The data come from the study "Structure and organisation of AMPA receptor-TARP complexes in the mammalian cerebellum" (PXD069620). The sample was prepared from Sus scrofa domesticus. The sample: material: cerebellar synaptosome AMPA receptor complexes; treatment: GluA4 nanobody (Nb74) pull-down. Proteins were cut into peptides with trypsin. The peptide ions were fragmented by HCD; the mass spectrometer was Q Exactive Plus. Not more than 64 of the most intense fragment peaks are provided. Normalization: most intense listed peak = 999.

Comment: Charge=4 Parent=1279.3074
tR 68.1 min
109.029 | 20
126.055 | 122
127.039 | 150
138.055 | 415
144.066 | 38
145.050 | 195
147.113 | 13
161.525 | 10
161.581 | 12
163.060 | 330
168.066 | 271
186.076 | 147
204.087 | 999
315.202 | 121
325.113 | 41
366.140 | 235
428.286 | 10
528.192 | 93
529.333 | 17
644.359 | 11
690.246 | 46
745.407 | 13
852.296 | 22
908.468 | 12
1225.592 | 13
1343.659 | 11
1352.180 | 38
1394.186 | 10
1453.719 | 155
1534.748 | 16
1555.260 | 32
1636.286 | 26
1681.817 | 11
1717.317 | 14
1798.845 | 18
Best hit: FKESGANVTGFQLVNYTDTIPAK, glycosylated (about 2612 Da of glycan, composition uncertain), taking the precursor as the M+2 isotope peak
How sure: 90%
Measured neutral mass: 5113.200 Da
Ion assignments:
mz,ion
138.055,HexNAc fragment
144.066,HexNAc fragment
147.113,y1
168.066,HexNAc-2H2O
186.076,HexNAc-H2O
204.087,HexNAc
315.202,y3
366.140,HexHexNAc
428.286,y4
528.192,Hex2HexNAc
529.333,y5
644.359,y6
745.407,y7
908.468,y8
1352.180,Y1²⁺
1453.719,Y2²⁺
1534.748,Y3²⁺